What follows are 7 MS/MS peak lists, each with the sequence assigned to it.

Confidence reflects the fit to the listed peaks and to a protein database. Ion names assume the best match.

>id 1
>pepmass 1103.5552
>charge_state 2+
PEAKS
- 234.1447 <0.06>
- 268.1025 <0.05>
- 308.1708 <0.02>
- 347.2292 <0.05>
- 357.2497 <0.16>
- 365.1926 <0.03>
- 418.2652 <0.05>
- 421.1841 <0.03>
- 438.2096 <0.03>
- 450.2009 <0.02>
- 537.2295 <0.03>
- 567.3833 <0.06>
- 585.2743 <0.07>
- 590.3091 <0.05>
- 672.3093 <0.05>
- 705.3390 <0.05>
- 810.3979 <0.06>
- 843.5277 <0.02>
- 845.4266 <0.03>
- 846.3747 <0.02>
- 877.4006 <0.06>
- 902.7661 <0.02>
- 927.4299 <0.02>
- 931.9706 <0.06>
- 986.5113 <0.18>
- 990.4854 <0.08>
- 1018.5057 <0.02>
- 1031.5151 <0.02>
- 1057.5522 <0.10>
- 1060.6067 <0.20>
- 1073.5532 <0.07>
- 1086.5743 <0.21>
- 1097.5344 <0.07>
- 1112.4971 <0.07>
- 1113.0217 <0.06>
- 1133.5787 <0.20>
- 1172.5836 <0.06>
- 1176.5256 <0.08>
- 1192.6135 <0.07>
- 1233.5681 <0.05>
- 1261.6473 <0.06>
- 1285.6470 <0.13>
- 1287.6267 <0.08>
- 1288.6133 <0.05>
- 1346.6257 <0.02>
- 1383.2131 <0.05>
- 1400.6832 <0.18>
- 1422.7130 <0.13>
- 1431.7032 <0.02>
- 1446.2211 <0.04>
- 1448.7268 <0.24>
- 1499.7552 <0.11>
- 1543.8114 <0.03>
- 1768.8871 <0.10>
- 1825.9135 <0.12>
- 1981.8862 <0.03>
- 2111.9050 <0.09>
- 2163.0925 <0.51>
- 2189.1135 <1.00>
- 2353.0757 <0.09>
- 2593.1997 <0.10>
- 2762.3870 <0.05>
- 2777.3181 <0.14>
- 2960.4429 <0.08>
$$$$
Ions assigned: b2 at 268.1025, b4 at 438.2096, y5 at 590.3091, y6 at 705.3390, y9 at 986.5113, y10 at 1057.5522, y11 at 1172.5836, y13 at 1400.6832, y14 at 1499.7552, y17 at 1768.8871, y18 at 1825.9135
Candidates, best first:
* (+43.01)-HSLGPATVIDDAPAIDNTEVK, high
Calculated mass: 2205.0913 Da
Precursor error: +2.0 ppm
Matched intensity: 17%
Bonds covered: 10 of 20
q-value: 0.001

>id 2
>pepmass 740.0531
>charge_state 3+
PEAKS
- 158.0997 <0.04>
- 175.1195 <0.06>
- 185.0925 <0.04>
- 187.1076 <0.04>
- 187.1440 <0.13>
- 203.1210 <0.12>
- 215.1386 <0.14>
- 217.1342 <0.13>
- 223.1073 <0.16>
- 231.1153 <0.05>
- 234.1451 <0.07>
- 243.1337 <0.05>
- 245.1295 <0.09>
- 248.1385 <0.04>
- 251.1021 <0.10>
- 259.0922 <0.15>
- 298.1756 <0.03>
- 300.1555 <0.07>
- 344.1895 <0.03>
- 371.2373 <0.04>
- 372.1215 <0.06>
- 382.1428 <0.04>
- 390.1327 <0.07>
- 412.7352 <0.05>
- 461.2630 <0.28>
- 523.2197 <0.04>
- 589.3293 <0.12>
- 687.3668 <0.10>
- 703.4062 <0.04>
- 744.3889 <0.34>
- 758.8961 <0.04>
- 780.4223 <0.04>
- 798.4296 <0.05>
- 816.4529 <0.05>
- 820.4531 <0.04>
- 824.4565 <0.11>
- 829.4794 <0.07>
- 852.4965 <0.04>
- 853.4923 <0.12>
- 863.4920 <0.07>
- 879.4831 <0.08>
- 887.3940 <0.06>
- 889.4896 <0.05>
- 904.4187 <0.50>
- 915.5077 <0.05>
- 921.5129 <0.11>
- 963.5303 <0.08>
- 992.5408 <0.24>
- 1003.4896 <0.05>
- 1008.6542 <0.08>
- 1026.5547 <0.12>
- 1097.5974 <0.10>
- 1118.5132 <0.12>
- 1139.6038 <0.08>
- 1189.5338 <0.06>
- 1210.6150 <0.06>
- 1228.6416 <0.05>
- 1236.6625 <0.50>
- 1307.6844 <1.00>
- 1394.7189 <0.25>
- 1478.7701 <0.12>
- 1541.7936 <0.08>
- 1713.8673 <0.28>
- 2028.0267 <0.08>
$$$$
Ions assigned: a2 at 187.1440, b2 at 215.1386, y2 at 234.1451, b3-H2O at 298.1756, internal LAD at 300.1555, y6^2 at 344.1895, y6 at 687.3668, y7 at 744.3889, b8-H2O at 798.4296, b8 at 816.4529, y8-NH3 at 887.3940, y8 at 904.4187, b9 at 915.5077, y9 at 1003.4896, y10 at 1118.5132
Candidates, best first:
* LTTLNSVSVLADVC(+57.02)GPENISK picked at isotope +1, very high
Calculated mass: 2216.1358 Da
Matched intensity: 24%
Bonds covered: 9 of 20
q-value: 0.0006

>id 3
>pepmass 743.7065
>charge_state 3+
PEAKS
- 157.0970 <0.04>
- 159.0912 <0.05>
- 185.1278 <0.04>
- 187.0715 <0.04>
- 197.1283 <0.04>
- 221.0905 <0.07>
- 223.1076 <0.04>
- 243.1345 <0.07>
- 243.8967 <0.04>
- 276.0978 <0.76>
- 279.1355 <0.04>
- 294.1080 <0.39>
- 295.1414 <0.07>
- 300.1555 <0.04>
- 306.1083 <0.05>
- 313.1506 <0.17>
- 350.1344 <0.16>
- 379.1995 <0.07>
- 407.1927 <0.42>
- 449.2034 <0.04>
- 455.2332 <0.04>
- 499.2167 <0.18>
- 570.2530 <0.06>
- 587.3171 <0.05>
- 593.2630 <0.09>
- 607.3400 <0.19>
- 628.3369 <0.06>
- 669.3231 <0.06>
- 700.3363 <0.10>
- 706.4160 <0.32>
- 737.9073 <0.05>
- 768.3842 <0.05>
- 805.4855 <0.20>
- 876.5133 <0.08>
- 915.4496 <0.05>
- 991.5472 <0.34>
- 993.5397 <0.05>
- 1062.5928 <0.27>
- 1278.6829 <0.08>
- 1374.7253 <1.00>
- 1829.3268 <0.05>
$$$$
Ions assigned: internal AL at 185.1278, internal EG at 187.0715, internal VP at 197.1283, internal GY at 221.0905, internal IE at 243.1345, b2-H2O at 276.0978, b2 at 294.1080, internal PSQ-H2O at 295.1414, internal IEG at 300.1555, internal PSQ at 313.1506, internal EGY at 350.1344, a3 at 379.1995, b3 at 407.1927, internal EGYV at 449.2034, internal PSQAD at 499.2167, internal PSQADA at 570.2530, y11-NH3^2 at 587.3171, b5 at 593.2630, y5 at 607.3400, y6 at 706.4160, y7 at 805.4855, y8 at 876.5133, y9 at 991.5472, y10 at 1062.5928, y13 at 1374.7253
Candidates, best first:
* (+43.01)-SYIEGYVPSQADAVVFEALK, high
Calculated mass: 2228.1001 Da
Precursor error: -1.1 ppm
Matched intensity: 85%
Bonds covered: 10 of 19
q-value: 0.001

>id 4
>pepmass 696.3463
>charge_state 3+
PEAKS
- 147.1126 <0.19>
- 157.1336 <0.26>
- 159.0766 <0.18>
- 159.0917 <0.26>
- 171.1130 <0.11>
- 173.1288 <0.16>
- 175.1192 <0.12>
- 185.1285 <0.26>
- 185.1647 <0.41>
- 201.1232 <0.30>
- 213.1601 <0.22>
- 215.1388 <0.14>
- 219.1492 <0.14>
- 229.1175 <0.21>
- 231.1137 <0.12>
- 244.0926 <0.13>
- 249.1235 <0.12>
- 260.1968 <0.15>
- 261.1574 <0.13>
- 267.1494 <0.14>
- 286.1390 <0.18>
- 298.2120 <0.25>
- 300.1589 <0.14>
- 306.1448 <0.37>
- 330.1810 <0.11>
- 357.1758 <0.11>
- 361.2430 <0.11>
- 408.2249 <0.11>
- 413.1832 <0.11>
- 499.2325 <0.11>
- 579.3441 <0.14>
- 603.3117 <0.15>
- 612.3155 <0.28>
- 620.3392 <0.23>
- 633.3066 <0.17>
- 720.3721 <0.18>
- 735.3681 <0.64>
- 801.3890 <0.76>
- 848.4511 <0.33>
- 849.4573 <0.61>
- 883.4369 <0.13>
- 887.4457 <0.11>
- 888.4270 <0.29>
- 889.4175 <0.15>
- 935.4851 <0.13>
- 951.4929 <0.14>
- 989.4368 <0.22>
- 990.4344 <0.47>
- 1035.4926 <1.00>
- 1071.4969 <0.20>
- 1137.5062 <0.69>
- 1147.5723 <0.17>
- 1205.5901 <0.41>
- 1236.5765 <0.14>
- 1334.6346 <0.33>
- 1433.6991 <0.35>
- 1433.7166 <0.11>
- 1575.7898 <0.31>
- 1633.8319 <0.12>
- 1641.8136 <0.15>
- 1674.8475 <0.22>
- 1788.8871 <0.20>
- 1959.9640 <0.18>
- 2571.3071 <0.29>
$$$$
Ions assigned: y1 at 147.1126, b2 at 159.0766, internal VEG at 286.1390, b3 at 306.1448, y11^2 at 603.3117, y5 at 633.3066, y7 at 801.3890, y8 at 888.4270, y9 at 1035.4926, y11 at 1205.5901, y12 at 1334.6346, y13 at 1433.6991, y15 at 1633.8319
Candidates, best first:
* TGFFTVVEGIFSPAHDAYK picked at isotope +1, very high
Calculated mass: 2085.0207 Da
Matched intensity: 29%
Bonds covered: 11 of 18
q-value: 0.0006

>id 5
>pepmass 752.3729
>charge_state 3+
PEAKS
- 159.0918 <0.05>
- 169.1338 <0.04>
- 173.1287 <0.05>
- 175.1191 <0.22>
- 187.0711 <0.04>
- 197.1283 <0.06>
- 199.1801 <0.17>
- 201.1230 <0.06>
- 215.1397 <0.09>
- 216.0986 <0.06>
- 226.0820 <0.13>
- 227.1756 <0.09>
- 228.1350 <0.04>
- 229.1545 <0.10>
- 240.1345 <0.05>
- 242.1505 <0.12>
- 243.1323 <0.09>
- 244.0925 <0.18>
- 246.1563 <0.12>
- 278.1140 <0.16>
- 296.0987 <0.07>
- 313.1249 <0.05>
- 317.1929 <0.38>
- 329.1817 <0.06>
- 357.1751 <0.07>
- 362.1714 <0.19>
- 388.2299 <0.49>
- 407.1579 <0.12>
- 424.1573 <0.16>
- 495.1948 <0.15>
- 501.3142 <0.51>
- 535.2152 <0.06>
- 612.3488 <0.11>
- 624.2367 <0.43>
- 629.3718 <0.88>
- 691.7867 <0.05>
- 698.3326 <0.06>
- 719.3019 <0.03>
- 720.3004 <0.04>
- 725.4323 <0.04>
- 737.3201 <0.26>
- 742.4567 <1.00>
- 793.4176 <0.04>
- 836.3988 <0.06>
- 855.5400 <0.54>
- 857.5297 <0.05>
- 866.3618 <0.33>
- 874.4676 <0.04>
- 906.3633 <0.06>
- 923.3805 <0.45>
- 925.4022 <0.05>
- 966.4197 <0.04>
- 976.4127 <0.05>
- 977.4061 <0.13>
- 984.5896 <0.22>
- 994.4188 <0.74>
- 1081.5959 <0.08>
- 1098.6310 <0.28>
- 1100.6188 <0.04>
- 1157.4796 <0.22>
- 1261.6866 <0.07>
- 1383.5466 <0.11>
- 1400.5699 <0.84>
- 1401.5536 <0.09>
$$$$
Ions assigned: y1 at 175.1191, internal EG at 187.0711, internal LL-CO at 199.1801, internal EL-CO at 215.1397, internal NE-CO at 216.0986, internal NE-H2O at 226.0820, internal LL at 227.1756, internal LQ at 242.1505, internal EL at 243.1323, internal NE at 244.0925, y2 at 246.1563, internal YN at 278.1140, b2 at 296.0987, y3 at 317.1929, internal NEL at 357.1751, y4 at 388.2299, internal YNE at 407.1579, b3 at 424.1573, b4 at 495.1948, y5 at 501.3142, y6-NH3 at 612.3488, b5 at 624.2367, y6 at 629.3718, b12-H2O^2 at 691.7867, b6-NH3 at 720.3004, y7-NH3 at 725.4323, b6 at 737.3201, y7 at 742.4567, y8 at 855.5400, b7 at 866.3618, b8-NH3 at 906.3633, b8 at 923.3805, b9-H2O at 976.4127, y9 at 984.5896, b9 at 994.4188, y10-NH3 at 1081.5959, y10 at 1098.6310, b10 at 1157.4796, y11 at 1261.6866, b12-NH3 at 1383.5466, b12 at 1400.5699
Candidates, best first:
* (+43.01)-DHQAELEGAYNELLQLAAAR, high
Calculated mass: 2254.0978 Da
Precursor error: -0.4 ppm
Matched intensity: 88%
Bonds covered: 18 of 19
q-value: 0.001

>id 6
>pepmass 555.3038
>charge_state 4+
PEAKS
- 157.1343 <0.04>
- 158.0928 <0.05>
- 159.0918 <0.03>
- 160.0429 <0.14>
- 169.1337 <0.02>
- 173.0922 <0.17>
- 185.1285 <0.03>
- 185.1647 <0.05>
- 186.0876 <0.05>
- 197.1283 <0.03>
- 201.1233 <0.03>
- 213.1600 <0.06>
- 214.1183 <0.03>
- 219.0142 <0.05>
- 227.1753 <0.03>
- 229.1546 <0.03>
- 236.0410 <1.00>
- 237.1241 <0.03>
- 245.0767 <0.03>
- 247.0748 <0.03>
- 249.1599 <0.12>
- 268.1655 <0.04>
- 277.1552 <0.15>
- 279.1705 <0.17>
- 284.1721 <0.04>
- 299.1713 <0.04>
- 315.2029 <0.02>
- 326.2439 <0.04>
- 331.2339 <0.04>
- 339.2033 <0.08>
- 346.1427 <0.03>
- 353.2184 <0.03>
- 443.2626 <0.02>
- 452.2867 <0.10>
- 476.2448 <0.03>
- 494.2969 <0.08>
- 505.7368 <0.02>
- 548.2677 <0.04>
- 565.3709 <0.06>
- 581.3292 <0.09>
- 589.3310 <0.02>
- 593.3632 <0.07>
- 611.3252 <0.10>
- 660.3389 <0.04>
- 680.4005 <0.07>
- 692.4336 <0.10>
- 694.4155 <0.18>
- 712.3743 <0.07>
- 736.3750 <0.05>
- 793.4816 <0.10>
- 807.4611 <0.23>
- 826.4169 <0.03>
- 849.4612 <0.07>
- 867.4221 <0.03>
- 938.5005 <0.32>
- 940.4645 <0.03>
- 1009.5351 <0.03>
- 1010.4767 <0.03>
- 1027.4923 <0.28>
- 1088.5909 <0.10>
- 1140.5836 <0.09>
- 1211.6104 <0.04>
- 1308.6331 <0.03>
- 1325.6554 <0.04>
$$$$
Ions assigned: internal PVA at 268.1655, y2 at 284.1721, internal NAI at 299.1713, internal PVAA at 339.2033, b5 at 452.2867, y10-NH3^2 at 505.7368, b6 at 565.3709, internal PVAAIE at 581.3292, y6 at 611.3252, b7 at 694.4155, y7 at 712.3743, b8 at 793.4816, y8 at 826.4169, y9 at 940.4645, y10 at 1027.4923, y11 at 1140.5836, y12 at 1211.6104, y13-NH3 at 1308.6331, y13 at 1325.6554
Candidates, best first:
* IPVAAIEVVNAISNNTGGNVHK picked at isotope +1, high
Calculated mass: 2216.1913 Da
Matched intensity: 27%
Bonds covered: 13 of 21
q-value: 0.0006

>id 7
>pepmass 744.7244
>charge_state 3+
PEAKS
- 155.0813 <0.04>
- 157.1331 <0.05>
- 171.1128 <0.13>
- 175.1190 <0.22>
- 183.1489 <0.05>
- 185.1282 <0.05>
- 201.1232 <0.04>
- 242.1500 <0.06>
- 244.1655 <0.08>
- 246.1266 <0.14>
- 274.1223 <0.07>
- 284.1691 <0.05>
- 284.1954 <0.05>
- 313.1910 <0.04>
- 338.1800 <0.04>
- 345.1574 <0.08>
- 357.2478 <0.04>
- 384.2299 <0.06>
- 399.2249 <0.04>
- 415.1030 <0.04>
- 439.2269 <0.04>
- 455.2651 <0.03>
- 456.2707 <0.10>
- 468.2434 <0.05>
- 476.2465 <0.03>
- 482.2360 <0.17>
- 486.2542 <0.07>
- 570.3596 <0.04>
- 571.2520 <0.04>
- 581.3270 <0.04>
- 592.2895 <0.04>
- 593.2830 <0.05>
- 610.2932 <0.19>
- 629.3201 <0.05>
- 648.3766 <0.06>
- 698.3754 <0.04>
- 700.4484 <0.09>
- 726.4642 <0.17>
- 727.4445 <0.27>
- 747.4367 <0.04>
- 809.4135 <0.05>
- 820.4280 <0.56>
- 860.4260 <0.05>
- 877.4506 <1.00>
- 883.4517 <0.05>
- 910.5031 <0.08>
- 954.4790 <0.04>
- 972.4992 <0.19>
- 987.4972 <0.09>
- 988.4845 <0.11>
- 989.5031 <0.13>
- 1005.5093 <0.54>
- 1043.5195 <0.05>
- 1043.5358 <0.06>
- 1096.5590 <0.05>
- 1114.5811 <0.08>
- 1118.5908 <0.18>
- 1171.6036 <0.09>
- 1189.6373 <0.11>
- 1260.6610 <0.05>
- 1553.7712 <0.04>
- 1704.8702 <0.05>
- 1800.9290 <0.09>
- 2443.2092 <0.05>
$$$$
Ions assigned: internal GP at 155.0813, internal AL-CO at 157.1331, b2 at 171.1128, y1 at 175.1190, internal AL at 185.1282, internal SI at 201.1232, internal LQ at 242.1500, b3 at 284.1954, y2 at 338.1800, b4 at 399.2249, y8^2 at 439.2269, b5-H2O at 468.2434, y4 at 482.2360, b5 at 486.2542, b6-H2O at 581.3270, y5-H2O at 592.2895, y5 at 610.2932, y7 at 820.4280, y8-NH3 at 860.4260, y8 at 877.4506, b10-H2O at 883.4517, b11-H2O at 954.4790, b11 at 972.4992, y9-H2O at 987.4972, y9-NH3 at 988.4845, y9 at 1005.5093, b12 at 1043.5358, b13-H2O at 1096.5590, b13 at 1114.5811, y10 at 1118.5908, y11-H2O at 1171.6036, y11 at 1189.6373, y12 at 1260.6610
Candidates, best first:
* AVIDSIGSSAAAALQGPIQGSYR, very high
Calculated mass: 2231.1546 Da
Precursor error: -1.4 ppm
Matched intensity: 67%
Bonds covered: 14 of 22
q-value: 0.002
Peptide ends: one end was not made by the enzyme

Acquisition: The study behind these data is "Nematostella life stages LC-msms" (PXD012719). Sample from Nematostella vectensis. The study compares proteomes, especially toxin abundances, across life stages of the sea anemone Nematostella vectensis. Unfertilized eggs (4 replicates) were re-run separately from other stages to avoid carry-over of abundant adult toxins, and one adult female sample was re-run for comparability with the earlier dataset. Proteins were subjected to digestion with trypsin. Instrument used: Q Exactive. Where isotope peaks gave a fragment's charge, it was converted to its singly charged m/z.